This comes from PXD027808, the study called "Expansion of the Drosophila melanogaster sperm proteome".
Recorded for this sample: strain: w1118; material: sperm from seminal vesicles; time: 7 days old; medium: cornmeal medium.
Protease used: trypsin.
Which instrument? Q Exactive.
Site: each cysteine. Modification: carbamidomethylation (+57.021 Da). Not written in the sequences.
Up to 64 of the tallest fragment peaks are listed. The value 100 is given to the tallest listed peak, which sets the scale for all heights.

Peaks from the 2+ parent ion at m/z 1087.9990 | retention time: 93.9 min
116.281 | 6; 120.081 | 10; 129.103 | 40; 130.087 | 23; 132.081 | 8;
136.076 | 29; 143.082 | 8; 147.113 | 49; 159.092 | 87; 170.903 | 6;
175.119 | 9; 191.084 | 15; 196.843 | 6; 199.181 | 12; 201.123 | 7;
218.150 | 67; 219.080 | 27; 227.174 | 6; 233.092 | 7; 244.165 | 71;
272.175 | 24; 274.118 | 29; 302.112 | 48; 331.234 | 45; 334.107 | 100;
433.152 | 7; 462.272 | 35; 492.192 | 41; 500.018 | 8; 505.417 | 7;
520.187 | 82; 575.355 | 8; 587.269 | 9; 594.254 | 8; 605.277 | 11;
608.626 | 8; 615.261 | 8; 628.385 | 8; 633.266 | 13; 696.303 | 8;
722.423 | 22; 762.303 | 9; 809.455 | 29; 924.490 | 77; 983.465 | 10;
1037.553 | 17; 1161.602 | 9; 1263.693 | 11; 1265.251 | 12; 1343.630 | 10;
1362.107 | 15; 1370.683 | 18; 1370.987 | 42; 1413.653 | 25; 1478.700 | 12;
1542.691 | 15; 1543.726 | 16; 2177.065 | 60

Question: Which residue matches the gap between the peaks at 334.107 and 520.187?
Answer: The peaks are 186.080 apart, matching tryptophan (W) with residue mass 186.079.

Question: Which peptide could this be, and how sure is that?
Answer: SMDWIEDM(+15.99)NLN(+0.98)SFLMIAK (99%)

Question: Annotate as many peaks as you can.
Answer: imm(F) at 120.081, y1-H2O at 129.103, y1-NH3 at 130.087, y1 at 147.113, imm(W) at 159.092, a2 at 191.084, y2-NH3 at 201.123, y2 at 218.150, b2 at 219.080, int. DW-CO at 274.118, int. DW at 302.112, y3 at 331.234, b3 at 334.107, int. MDW at 433.152, y4 at 462.272, a4 at 492.192, b4 at 520.187, y5 at 575.355, a5 at 605.277, b5-H2O at 615.261, b5 at 633.266, y6 at 722.423, b6 at 762.303, y7 at 809.455, y8 at 924.490, y9 at 1037.553, y12 at 1413.653, y13 at 1542.691

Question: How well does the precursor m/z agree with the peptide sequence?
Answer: Calc. m/z 1087.9940, error +4.6 ppm.